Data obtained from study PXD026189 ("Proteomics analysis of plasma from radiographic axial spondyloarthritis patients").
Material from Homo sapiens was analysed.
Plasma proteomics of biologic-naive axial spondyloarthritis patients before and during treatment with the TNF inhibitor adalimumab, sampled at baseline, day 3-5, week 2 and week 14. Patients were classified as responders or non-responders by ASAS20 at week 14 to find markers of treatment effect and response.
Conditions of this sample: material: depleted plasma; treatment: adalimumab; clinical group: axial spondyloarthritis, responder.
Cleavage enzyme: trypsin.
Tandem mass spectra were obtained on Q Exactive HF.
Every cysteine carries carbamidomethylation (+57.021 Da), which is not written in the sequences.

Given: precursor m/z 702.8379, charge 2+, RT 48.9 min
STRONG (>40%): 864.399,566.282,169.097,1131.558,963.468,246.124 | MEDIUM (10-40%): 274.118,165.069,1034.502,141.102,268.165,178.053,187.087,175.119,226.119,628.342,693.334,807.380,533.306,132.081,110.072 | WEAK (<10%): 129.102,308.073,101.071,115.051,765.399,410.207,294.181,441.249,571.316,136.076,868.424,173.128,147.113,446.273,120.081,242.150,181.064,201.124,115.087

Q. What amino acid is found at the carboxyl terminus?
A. R, arginine.

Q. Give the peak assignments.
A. 175.119: y1; 446.273: y4; 533.306: y5; 693.334: y6; 807.380: y7; 864.399: y8; 963.468: y9; 1034.502: y10; 1131.558: y11; 566.282: y11++; 274.118: b2; 246.124: a2; 141.102: int. PA-CO; 169.097: int. PA; 268.165: int. PAV

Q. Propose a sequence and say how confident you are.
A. SWPAVGNCSSALR (almost certain)

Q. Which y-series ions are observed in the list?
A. y1, y4, y5, y6, y7, y8, y9, y10 and y11.

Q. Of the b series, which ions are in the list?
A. b2.

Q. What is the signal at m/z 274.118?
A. The peak at m/z 274.118 is b2: the first 2 residues (SW), charge 1+.

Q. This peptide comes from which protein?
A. Hemopexin (HPX, P02790), residues 181 to 193.